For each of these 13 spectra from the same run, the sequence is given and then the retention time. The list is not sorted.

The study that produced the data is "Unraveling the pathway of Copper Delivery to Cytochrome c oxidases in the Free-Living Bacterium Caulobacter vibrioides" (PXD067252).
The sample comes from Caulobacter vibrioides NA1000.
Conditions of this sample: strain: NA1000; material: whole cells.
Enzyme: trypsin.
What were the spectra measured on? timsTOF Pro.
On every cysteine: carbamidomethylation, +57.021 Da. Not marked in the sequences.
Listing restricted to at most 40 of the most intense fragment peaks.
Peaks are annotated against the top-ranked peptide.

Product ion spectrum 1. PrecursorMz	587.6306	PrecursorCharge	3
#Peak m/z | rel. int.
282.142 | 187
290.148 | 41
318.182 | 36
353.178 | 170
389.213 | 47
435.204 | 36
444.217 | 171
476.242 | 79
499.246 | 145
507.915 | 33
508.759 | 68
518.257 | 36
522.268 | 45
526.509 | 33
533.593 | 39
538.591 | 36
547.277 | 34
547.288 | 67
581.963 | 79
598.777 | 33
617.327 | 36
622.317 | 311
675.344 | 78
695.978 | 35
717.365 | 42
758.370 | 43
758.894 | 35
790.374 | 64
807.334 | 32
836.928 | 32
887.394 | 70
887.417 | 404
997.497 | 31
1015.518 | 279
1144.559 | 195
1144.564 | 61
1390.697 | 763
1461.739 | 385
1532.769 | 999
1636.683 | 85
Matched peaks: 282.142 -> b3-18, 290.148 -> AAF internal, 318.182 -> AFV internal, 353.178 -> b4-18, 435.204 -> y8-18^2, 444.217 -> y8^2, 476.242 -> y4, 518.257 -> b5, 547.288 -> y5, 581.963 -> p-17^3, 617.327 -> b6, 622.317 -> y11^2, 675.344 -> y6, 758.370 -> y14-17^2, 790.374 -> y7, 887.417 -> y8, 997.497 -> y9-18, 1015.518 -> y9, 1144.559 -> y10, 1390.697 -> y12, 1461.739 -> y13, 1532.769 -> y14
Match: EVAAFVEKPDQATAER
ID confidence: 99%
Runners-up: -
RT: 26.0 min

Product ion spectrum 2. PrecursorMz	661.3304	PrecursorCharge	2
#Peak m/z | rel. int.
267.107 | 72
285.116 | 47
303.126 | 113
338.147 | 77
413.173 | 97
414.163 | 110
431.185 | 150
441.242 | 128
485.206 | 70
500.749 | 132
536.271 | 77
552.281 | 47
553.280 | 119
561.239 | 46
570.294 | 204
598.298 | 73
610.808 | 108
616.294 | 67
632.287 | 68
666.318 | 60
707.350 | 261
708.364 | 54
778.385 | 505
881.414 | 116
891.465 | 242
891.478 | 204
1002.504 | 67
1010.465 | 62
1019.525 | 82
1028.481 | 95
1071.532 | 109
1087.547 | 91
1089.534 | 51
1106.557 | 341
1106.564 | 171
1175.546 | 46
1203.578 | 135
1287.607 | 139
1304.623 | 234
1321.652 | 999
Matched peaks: 267.107 -> HE internal, 285.116 -> b3-18, 303.126 -> b3, 338.147 -> AHE internal, 413.173 -> b4-18, 414.163 -> b4-17, 431.185 -> b4, 441.242 -> y3, 552.281 -> y4-18, 570.294 -> y4, 610.808 -> y10^2, 707.350 -> y5, 778.385 -> y6, 881.414 -> b8, 891.478 -> y7, 1002.504 -> y8-17, 1010.465 -> b9-18, 1019.525 -> y8, 1028.481 -> b9, 1089.534 -> y9-17, 1106.564 -> y9, 1175.546 -> b10, 1203.578 -> y10-17, 1321.652 -> p
Match: TNSQIAHEFFK
ID confidence: 99%
Runners-up: -
RT: 29.5 min

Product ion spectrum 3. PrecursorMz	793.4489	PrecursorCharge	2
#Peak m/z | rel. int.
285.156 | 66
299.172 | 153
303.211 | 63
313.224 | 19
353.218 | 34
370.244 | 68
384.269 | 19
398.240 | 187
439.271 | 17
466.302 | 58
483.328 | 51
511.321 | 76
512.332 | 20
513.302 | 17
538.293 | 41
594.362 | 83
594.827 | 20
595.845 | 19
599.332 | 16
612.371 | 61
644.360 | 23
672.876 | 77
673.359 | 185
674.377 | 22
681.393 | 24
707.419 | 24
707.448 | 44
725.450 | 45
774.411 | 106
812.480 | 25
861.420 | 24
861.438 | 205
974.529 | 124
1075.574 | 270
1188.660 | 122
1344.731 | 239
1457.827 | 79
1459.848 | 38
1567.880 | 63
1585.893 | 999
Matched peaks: 299.172 -> b4, 303.211 -> y2, 370.244 -> a5, 398.240 -> b5, 483.328 -> a6, 511.321 -> b6, 538.293 -> y10^2, 594.362 -> b7-18, 594.827 -> y11^2, 612.371 -> b7, 644.360 -> y12^2, 672.876 -> y13^2, 673.359 -> y6, 707.448 -> b8-18, 725.450 -> b8, 774.411 -> y7, 812.480 -> b9, 861.438 -> y8, 974.529 -> y9, 1075.574 -> y10, 1188.660 -> y11, 1344.731 -> y13, 1457.827 -> y14, 1585.893 -> p
Match: GAIGVITLSTPSGEKR
ID confidence: 99%
Runners-up: -
RT: 33.4 min

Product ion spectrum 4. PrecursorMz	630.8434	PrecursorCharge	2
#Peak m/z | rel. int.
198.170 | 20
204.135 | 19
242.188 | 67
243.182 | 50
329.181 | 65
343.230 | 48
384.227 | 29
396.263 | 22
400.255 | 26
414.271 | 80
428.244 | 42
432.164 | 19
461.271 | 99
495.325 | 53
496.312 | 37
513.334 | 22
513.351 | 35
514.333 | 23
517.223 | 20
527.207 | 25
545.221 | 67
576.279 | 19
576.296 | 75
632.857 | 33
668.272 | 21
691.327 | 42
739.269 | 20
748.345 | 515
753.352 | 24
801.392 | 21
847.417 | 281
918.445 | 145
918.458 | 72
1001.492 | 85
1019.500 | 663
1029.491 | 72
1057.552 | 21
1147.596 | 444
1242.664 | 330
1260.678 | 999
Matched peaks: 204.135 -> y2, 242.188 -> b2, 329.181 -> TAVG internal, 343.230 -> b3, 396.263 -> b4-18, 400.255 -> KTAV internal, 414.271 -> b4, 461.271 -> y5, 495.325 -> b5-18, 496.312 -> b5-17, 513.334 -> b5, 576.296 -> y6, 691.327 -> y7, 748.345 -> y8, 847.417 -> y9, 918.458 -> y10, 1001.492 -> y11-18, 1019.500 -> y11, 1057.552 -> b11, 1147.596 -> y12, 1260.678 -> p
Match: IKTAVGDDSGLGK
ID confidence: 99%
Runners-up: -
RT: 20.0 min

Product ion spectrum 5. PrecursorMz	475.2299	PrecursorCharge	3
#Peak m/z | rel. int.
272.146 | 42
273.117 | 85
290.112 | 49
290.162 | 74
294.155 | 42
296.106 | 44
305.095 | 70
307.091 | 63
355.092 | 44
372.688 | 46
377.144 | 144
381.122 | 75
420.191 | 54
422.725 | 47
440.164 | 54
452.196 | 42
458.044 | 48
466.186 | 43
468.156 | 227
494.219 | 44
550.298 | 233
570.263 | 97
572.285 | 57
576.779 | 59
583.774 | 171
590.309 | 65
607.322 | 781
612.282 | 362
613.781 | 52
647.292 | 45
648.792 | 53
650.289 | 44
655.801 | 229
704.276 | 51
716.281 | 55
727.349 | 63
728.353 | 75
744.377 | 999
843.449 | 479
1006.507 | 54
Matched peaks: 273.117 -> y2-17, 294.155 -> VHG internal, 372.688 -> y6^2, 381.122 -> GCY internal, 420.191 -> y3-17, 468.156 -> SGCY internal, 550.298 -> y4, 583.774 -> y9^2, 607.322 -> y5, 612.282 -> y10^2, 647.292 -> y11-17^2, 655.801 -> y11^2, 727.349 -> y6-17, 744.377 -> y6, 843.449 -> y7, 1006.507 -> y8
Match: ISGCYVHGLFDR
ID confidence: 99%
Runners-up: -
RT: 33.5 min

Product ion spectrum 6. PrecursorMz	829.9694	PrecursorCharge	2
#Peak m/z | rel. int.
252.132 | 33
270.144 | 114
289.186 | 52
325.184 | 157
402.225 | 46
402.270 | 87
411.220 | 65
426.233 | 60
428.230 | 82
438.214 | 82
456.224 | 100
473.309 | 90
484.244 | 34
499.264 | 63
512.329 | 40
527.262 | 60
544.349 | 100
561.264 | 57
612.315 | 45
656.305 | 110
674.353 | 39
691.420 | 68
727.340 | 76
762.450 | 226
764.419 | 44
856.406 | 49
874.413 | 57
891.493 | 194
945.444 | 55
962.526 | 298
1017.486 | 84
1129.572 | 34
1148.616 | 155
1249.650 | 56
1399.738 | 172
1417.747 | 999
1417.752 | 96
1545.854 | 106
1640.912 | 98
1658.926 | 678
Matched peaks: 252.132 -> PAT-18 internal, 270.144 -> PAT internal, 289.186 -> y3, 402.270 -> y4, 456.224 -> PATW internal, 473.309 -> y5, 527.262 -> PATWA internal, 544.349 -> y6, 656.305 -> PATWAE internal, 691.420 -> y7, 762.450 -> y8, 764.419 -> y15-18^2, 891.493 -> y9, 962.526 -> y10, 1148.616 -> y11, 1249.650 -> y12, 1399.738 -> y14-18, 1417.747 -> y14, 1545.854 -> y15, 1658.926 -> p
Match: LKPATWAEAFAAIAAK
ID confidence: 99%
Runners-up: -
RT: 43.6 min

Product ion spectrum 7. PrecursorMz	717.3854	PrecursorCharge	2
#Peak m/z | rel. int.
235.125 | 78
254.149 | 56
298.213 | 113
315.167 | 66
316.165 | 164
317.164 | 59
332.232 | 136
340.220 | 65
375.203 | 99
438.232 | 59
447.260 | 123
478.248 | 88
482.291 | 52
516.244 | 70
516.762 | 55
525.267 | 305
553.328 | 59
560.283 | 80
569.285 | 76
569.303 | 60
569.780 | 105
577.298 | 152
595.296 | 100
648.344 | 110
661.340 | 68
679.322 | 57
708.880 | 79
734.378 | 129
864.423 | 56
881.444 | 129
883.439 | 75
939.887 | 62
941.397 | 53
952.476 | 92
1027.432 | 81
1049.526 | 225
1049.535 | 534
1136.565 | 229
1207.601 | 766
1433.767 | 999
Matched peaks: 298.213 -> b3, 316.165 -> PAF internal, 332.232 -> y3, 447.260 -> y4, 482.291 -> b5, 516.762 -> y10-17^2, 525.267 -> y10^2, 553.328 -> b6, 595.296 -> y12-18^2, 708.880 -> p-17^2, 734.378 -> y7, 864.423 -> y8-17, 881.444 -> y8, 952.476 -> y9, 1049.526 -> y10, 1136.565 -> y11, 1207.601 -> y12, 1433.767 -> p
Match: LIASPAFSAEDKGK
ID confidence: 99%
Runners-up: -
RT: 26.7 min

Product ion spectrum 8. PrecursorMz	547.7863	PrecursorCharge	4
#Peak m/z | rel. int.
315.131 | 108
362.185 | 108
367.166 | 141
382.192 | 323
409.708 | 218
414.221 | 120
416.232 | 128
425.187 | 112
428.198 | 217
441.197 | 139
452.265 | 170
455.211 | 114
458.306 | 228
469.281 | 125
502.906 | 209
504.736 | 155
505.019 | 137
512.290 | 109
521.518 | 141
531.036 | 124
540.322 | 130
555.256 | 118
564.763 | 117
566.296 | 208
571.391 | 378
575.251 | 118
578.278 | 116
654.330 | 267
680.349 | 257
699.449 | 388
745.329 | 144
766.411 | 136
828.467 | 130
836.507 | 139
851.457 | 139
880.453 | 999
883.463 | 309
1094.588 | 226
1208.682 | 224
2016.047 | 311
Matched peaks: 367.166 -> b4, 441.197 -> b8^2, 458.306 -> y4, 469.281 -> y8^2, 540.322 -> y10^2, 555.256 -> b10^2, 571.391 -> y5, 699.449 -> y6, 836.507 -> y7, 1208.682 -> y11, 2016.047 -> y18
Match: ATHGYVDHVEAATHQLLIGR
ID confidence: 99%
Runners-up: -
RT: 37.2 min

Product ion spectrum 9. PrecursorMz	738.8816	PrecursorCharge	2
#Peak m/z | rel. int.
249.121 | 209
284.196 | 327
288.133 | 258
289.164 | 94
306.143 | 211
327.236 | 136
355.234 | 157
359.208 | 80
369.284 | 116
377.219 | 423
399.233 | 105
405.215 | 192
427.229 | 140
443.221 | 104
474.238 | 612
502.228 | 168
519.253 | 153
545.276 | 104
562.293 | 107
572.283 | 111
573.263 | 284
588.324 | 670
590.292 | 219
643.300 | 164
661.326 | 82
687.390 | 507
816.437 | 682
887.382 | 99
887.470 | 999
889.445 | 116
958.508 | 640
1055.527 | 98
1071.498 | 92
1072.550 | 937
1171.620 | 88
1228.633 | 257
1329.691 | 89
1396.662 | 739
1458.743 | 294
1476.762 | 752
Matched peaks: 249.121 -> b2, 288.133 -> b3-18, 289.164 -> y2, 306.143 -> b3, 377.219 -> a4, 405.215 -> b4, 502.228 -> b5-17, 519.253 -> b5, 562.293 -> a6, 572.283 -> b6-18, 573.263 -> b6-17, 588.324 -> y4, 590.292 -> b6, 661.326 -> b7, 687.390 -> y5, 816.437 -> y6, 887.470 -> y7, 889.445 -> b9, 958.508 -> y8, 1055.527 -> y9-17, 1072.550 -> y9, 1171.620 -> y10, 1228.633 -> y11, 1329.691 -> y12, 1476.762 -> p
Match: FTGVNAAEVLWNR
ID confidence: 99%
Runners-up: -
RT: 39.9 min

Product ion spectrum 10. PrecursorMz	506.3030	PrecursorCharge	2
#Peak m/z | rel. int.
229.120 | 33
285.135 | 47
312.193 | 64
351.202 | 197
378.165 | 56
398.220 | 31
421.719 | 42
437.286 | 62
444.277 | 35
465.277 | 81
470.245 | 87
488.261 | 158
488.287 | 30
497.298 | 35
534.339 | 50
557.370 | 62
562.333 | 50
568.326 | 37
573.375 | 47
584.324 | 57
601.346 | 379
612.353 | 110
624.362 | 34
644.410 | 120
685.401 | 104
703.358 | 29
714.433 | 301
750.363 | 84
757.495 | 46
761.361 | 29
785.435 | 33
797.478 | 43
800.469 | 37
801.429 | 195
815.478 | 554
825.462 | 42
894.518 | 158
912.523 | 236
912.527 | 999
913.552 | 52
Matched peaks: 285.135 -> HF internal, 312.193 -> PTI internal, 351.202 -> y3, 398.220 -> LHF internal, 488.261 -> y4, 497.298 -> p-18^2, 562.333 -> PTILH internal, 584.324 -> y5-17, 601.346 -> y5, 714.433 -> y6, 815.478 -> y7, 894.518 -> y8-18, 912.527 -> y8
Match: VPTILHFGK
ID confidence: 99%
Runners-up: -
RT: 34.1 min

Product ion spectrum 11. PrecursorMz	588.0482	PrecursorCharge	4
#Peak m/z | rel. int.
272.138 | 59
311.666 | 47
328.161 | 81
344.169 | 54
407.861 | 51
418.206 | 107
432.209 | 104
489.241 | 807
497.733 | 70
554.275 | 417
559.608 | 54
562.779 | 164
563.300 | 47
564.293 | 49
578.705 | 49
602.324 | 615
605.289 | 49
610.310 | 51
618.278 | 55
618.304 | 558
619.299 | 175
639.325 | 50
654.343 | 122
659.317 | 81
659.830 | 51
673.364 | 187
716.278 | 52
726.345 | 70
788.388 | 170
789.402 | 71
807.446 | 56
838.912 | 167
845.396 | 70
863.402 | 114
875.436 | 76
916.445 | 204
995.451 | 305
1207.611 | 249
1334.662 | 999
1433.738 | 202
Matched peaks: 272.138 -> b2, 418.206 -> y3, 432.209 -> b8^2, 489.241 -> y4, 497.733 -> b9^2, 554.275 -> b10^2, 559.608 -> b15^3, 602.324 -> y5, 618.304 -> b11^2, 639.325 -> b6, 659.317 -> b12-17^2, 673.364 -> y6, 726.345 -> b7, 788.388 -> y7, 838.912 -> b15^2, 845.396 -> b8-18, 863.402 -> b8, 916.445 -> y8, 1334.662 -> b12, 1433.738 -> b13
Match: DRAPQASHMLQVVQDALAENR
ID confidence: 99%
Runners-up: -
RT: 41.6 min

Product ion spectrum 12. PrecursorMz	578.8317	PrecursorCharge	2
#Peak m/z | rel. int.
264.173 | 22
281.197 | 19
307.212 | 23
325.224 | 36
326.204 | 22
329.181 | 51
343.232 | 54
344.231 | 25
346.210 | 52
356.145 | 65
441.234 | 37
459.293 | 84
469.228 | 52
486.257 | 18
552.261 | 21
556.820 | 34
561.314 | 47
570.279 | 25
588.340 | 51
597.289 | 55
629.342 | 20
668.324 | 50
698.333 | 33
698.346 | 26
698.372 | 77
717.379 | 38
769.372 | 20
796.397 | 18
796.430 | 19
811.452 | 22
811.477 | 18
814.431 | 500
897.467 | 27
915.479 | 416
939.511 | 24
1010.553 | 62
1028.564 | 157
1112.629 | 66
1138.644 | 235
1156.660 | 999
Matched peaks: 325.224 -> b3-18, 326.204 -> b3-17, 329.181 -> y3-17, 343.232 -> b3, 346.210 -> y3, 356.145 -> PEE internal, 441.234 -> LTPE internal, 459.293 -> y4, 469.228 -> PEEI internal, 588.340 -> y5, 597.289 -> PEEIQ internal, 668.324 -> PEEIQA internal, 698.372 -> b6, 717.379 -> y6, 811.452 -> b7, 814.431 -> y7, 897.467 -> y8-18, 915.479 -> y8, 939.511 -> b8, 1010.553 -> b9, 1028.564 -> y9, 1156.660 -> p
Match: KLTPEEIQAK
ID confidence: 99%
Runners-up: -
RT: 20.2 min

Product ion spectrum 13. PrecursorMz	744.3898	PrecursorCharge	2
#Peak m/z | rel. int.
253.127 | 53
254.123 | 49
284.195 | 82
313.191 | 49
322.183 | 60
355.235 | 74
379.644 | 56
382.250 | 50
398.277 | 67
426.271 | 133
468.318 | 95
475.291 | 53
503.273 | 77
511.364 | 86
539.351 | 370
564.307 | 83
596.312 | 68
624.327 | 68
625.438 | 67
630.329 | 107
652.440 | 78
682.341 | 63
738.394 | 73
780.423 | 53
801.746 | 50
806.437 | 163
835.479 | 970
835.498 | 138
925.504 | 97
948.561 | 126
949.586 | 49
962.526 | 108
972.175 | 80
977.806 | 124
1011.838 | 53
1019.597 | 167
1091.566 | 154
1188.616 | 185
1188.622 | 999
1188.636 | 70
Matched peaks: 322.183 -> y2, 564.307 -> y4, 630.329 -> y11^2, 682.341 -> b7, 806.437 -> y6, 962.526 -> y8, 1091.566 -> y9, 1188.622 -> y10
Match: DLAPEGVEIEIFR
ID confidence: 99%
Runners-up: -
RT: 43.9 min